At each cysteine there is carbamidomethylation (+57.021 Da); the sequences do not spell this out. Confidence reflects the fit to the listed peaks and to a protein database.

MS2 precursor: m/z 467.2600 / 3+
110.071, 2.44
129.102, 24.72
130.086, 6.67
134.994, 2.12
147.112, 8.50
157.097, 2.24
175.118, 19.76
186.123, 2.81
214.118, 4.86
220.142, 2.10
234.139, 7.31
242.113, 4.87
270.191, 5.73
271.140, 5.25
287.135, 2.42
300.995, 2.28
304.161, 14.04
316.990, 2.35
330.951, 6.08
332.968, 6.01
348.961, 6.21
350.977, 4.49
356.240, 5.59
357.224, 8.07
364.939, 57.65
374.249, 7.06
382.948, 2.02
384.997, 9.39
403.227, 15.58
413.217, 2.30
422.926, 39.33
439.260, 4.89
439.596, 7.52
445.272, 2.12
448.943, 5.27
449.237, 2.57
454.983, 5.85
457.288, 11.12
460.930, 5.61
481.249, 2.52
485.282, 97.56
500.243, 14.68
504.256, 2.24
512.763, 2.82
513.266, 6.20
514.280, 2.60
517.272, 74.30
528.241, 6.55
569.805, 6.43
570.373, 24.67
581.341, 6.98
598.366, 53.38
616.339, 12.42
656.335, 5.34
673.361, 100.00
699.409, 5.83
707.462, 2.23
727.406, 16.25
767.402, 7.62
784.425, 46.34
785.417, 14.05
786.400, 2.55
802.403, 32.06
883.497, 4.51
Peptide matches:
1. RLSQLEGVNVER - 0.99
Mods: none
Formula: C58H102N20O20
Explained intensity: 72%
Backbone bonds with an ion: 10 of 11
Protein: Vacuolar protein sorting-associated protein 35 (VPS35, Q96QK1)
Order not shown by the fragments: R1-L2
Matched peaks:
175.118  y1
304.161  y2
403.227  y3
517.272  y4
616.339  y5
673.361  y6
802.403  y7
270.191  b2
357.224  b3
485.282  b4
598.366  b5
727.406  b6
784.425  b7
883.497  b8
287.135  y2-NH3
500.243  y4-NH3
656.335  y6-NH3
449.237  y8-H2O^2
513.266  y9-H2O^2
234.139  b4-H2O^2
581.341  b5-NH3
767.402  b7-NH3
457.288  a4
570.373  a5
699.409  a6
129.102  internal-GV-CO
157.097  internal-GV
186.123  internal-VN-CO
214.118  internal-VN
271.140  internal-GVN

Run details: The specimen is from Homo sapiens. Fragmentation used: HCD.